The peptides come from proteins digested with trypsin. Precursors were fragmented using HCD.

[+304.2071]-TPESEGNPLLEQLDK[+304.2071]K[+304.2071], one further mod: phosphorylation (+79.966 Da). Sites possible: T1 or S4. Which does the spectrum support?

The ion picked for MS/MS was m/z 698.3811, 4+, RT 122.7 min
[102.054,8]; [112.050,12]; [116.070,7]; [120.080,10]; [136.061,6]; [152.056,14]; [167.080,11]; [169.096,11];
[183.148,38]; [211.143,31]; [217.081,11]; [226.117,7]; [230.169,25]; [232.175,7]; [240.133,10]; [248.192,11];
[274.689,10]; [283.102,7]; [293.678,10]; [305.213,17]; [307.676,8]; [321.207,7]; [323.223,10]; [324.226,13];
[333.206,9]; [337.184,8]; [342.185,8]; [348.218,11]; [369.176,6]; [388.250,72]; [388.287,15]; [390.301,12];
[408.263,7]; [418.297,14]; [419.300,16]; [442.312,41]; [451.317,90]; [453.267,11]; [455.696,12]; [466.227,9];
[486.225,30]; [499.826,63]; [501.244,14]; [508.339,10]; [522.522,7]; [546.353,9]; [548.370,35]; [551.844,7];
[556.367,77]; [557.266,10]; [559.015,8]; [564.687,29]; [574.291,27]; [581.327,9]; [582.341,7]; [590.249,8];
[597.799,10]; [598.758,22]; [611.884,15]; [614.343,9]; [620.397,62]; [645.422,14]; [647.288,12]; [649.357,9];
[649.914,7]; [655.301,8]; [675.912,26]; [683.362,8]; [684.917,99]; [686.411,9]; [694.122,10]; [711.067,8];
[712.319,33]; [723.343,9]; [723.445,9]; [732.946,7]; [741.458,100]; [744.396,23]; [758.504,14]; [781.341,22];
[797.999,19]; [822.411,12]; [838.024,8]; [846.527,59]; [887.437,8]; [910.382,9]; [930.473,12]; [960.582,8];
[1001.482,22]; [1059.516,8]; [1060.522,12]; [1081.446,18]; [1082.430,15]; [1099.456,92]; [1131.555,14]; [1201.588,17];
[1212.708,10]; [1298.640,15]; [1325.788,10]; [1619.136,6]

Site = T1; peptide = [+304.2071]-T[+79.9663]PESEGNPLLEQLDK[+304.2071]K[+304.2071]. Putting the modification on T1 matches b(1) at 486.225 and b(3) at 712.319; putting it on S4 does not.

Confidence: 99%
Annotated peaks: 102.054 imm E | 183.148 internal PL-CO | 211.143 internal PL | 217.081 internal ES | 305.213 whole tag | 324.226 internal PLL | 442.312 y(2)(2+) | 451.317 y(1) | 453.267 internal PLLE | 486.225 b(1) | 499.826 y(3)(2+) | 556.367 y(4)(2+) | 564.687 y(9)(3+) | 581.327 internal PLLEQ | 611.884 y(5)-NH3(2+) | 614.343 b(3)-H3PO4 | 620.397 y(5)(2+) | 675.912 y(6)-H2O(2+) | 684.917 y(6)(2+) | 694.122 precursor-NH3(4+) | 712.319 b(3) | 732.946 y(7)-NH3(2+) | 741.458 y(7)(2+) | 781.341 b(4)-H2O | 797.999 y(8)(2+) | 846.527 y(9)(2+) | 887.437 b(6)-H3PO4 | 910.382 b(5)-H2O | 1001.482 b(7)-H3PO4 | 1081.446 b(7)-H2O | 1082.430 b(7)-NH3 | 1099.456 b(7)